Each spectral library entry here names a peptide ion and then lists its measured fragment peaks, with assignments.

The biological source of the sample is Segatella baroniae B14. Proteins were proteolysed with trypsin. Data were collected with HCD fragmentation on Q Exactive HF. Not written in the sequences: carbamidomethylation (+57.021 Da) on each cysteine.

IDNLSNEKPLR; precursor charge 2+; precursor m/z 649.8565
```
(93.717;5)
(129.102;10)
(136.076;14)
(147.113;6)
(173.129;7)
(175.119;41) (y1)
(183.113;9)
(195.088;6)
(200.139;18) (NL-CO internal)
(201.123;16) (a2)
(202.082;6) (SN internal)
(222.087;5)
(228.135;10) (NL internal)
(229.118;26) (b2)
(230.077;18) (DN internal)
(239.114;22)
(246.182;5)
(250.119;8)
(315.166;10) (a3)
(343.161;63) (b3)
(385.256;59) (y3)
(388.219;27)
(404.191;29)
(422.238;14) (y7^2)
(428.250;10) (a4)
(440.699;5)
(445.692;5)
(446.183;5)
(454.205;11)
(454.699;11)
(456.243;5) (b4)
(463.211;8)
(478.781;15) (y8^2)
(488.240;5)
(497.243;9)
(513.352;29) (y4)
(519.215;37)
(527.291;8) (y9-NH3^2)
(535.802;35) (y9^2)
(584.805;9) (y10-NH3^2)
(585.320;8)
(593.316;34) (y10^2)
(632.299;42)
(640.859;5)
(641.350;11) (parent-NH3^2)
(642.395;14) (y5)
(739.411;5) (y6-NH3)
(756.438;33) (y6)
(795.364;31)
(825.459;5) (y7-H2O)
(826.444;13) (y7-NH3)
(838.375;5)
(843.469;100) (y7)
(892.380;14)
(909.406;52)
(920.376;6)
(925.412;5)
(956.553;19) (y8)
(1022.491;7)
(1053.568;6) (y9-NH3)
(1070.596;18) (y9)
(1168.601;7) (y10-NH3)
(1185.621;13) (y10)
(1196.595;5)
```
Confidence in the match: firm, 99%

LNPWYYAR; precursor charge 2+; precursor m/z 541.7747
```
(84.045;40)
(84.081;12)
(86.097;100) (immonium L/I)
(87.056;10) (immonium N)
(88.040;7)
(91.054;5)
(101.071;23)
(119.049;3)
(120.081;20)
(125.071;18)
(129.066;3)
(129.102;14)
(130.065;4)
(130.086;13)
(136.076;70) (immonium Y)
(141.102;7)
(147.113;25)
(155.118;3)
(159.091;8) (immonium W)
(162.091;6)
(173.128;6)
(175.119;13) (y1)
(181.060;4)
(183.113;31)
(194.081;5)
(200.139;13) (a2)
(201.123;15)
(207.112;60)
(211.107;20) (b2-NH3)
(226.082;5)
(227.066;9)
(228.134;26) (b2)
(229.131;3) (y2-NH3)
(230.077;7)
(235.107;12)
(244.092;22)
(244.165;4)
(246.156;5) (y2)
(251.102;11)
(256.144;30) (PW-CO internal)
(260.196;10)
(284.139;27) (PW internal)
(343.161;3)
(346.176;5)
(347.228;18)
(363.167;4)
(371.171;4) (y5-NH3^2)
(391.160;4)
(392.197;3) (y3-NH3)
(407.155;5)
(409.219;18) (y3)
(428.210;35) (y6^2)
(447.202;7) (PWY internal)
(468.206;7)
(478.191;9)
(510.292;24)
(555.258;3) (y4-NH3)
(572.283;68) (y4)
(623.377;5)
(737.415;3)
(758.361;44) (y5)
(852.445;5)
(853.437;5)
(855.414;66) (y6)
```
Confidence in the match: firm, 99%